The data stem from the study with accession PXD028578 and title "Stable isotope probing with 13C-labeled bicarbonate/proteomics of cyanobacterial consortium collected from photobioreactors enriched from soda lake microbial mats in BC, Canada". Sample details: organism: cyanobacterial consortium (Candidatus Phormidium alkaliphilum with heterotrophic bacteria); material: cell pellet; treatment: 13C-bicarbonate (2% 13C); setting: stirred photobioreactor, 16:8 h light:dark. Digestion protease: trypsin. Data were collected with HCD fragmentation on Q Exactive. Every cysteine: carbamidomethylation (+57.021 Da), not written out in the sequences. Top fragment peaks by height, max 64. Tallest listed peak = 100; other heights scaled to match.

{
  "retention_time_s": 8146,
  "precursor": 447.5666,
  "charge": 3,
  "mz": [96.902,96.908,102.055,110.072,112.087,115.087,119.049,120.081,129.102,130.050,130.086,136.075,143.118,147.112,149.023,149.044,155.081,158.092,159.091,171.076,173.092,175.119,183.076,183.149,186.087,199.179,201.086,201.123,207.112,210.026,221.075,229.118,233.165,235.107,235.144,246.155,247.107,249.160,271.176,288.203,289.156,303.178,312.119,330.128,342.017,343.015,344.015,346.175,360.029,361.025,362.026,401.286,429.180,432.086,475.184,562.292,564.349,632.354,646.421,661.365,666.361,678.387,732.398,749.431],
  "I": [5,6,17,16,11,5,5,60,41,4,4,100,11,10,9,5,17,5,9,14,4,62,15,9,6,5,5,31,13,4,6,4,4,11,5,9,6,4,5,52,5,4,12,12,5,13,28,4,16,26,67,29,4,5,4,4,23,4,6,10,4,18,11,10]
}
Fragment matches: y_1 +R at 175.12; y_2 +L at 288.20; y_3 +I at 401.29; y_4 +Y at 564.35; y_5 +N at 678.39; y_6 +A at 749.43; b_2 +EA at 201.09; b_3 +E at 330.13; y_1-NH3 at 158.09; y_2-NH3 at 271.18; y_5-NH3 at 661.37; y_6-NH3 at 732.40; y_9-NH3++ at 562.29; b_2-H2O at 183.08; b_3-H2O at 312.12; b_4-H2O at 475.18; a_1 at 102.06; a_2 at 173.09; internal AN at 186.09; imm. R-NH3 at 112.09; imm. Y at 136.08
Likeliest peptide: EAEYVANYILR
Est. probability: 99%
Modified residues: none
Intensity explained: 44%
Cleavages seen: 8 of 10
Observed mass: 1339.678 Da
Stretches of unproven order: E1-A2, Y4-V5